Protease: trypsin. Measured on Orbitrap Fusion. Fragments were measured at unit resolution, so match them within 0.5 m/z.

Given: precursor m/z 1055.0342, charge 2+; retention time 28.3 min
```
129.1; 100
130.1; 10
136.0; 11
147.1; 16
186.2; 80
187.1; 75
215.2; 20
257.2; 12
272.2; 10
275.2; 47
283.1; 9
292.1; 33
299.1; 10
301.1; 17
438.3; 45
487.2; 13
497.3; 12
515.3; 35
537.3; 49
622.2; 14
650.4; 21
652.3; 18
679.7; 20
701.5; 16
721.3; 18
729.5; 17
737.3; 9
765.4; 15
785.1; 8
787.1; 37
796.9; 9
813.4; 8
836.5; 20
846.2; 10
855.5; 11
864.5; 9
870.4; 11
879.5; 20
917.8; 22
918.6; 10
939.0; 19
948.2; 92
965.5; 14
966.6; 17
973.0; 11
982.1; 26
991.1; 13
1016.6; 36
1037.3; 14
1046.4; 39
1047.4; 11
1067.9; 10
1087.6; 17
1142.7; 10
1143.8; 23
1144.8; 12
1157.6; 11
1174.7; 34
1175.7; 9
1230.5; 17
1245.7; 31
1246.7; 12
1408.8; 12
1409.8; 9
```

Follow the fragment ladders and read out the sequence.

Given a precursor m/z of 1055.0342 and a charge of 2+, the neutral mass equals 2108.054 Da.

y series | from C-terminus | start H2O + H+ (19.018):
y1 147.1: +128.1 = K/Q
y2 275.2: +128.1 = K/Q
y3 438.3: +163.1 = Y
y4 537.3: +99.0 = V
y5 652.3: +115.0 = D
y6 765.4: +113.1 = L/I
y7 879.5: +114.1 = N
y8 1016.6: +137.1 = H
y9 1087.6: +71.0 = A
y10 1174.7: +87.1 = S
y11 1245.7: +71.0 = A
y12 1408.8: +163.1 = Y
From the last y ion to the whole peptide (MH+): 700.3 = a stretch that the mass alone does not identify

Reading from the N-terminal end, the b series starts at a proton (1.007):
b2 215.2: +214.2 = a mass that would fit D + V, or L/I + T
b3 272.2: +57.0 = G
b5 515.3: +243.1 = a mass that would fit D + K/Q, or E + N, or G + W, or R + S
b 701.5: +186.2 = a mass that would fit W, or A + D, or E + G, or S + V
b 864.5: +163.0 = Y
b 1230.5: +366.0 = a stretch that the mass alone does not identify

Combined: [214.2 Da]G[243.1 Da][186.2 Da]YASAHNLDVY(K/Q)(K/Q). These steps give only the mass of each gap. Read L as L or I.

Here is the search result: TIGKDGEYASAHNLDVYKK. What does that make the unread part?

Gap 214.2 -> TI (214.132)
Gap 243.1 -> KD (243.122)
Gap 186.2 -> GE (186.064)
Calculated mass 2108.054 Da; observed 2108.054 Da.

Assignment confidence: 99%
Assigned peaks: 129.1 = y1-H2O; 136.0 = immonium Y; 147.1 = y1; 215.2 = b2; 257.2 = y2-H2O; 272.2 = b3; 275.2 = y2; 438.3 = y3; 497.3 = b5-H2O; 515.3 = b5; 537.3 = y4; 652.3 = y5; 701.5 = b7; 729.5 = b14(2+); 765.4 = y6; 787.1 = b15(2+); 836.5 = a8 or b16(2+); 855.5 = y15(2+); 864.5 = b8; 879.5 = y7; 948.2 = y17(2+); 982.1 = b18(2+); 1016.6 = y8; 1046.4 = prec-H2O(2+); 1087.6 = y9; 1157.6 = y10-NH3; 1174.7 = y10; 1175.7 = y10 isotope; 1230.5 = b12; 1245.7 = y11; 1246.7 = y11 isotope; 1408.8 = y12; 1409.8 = y12 isotope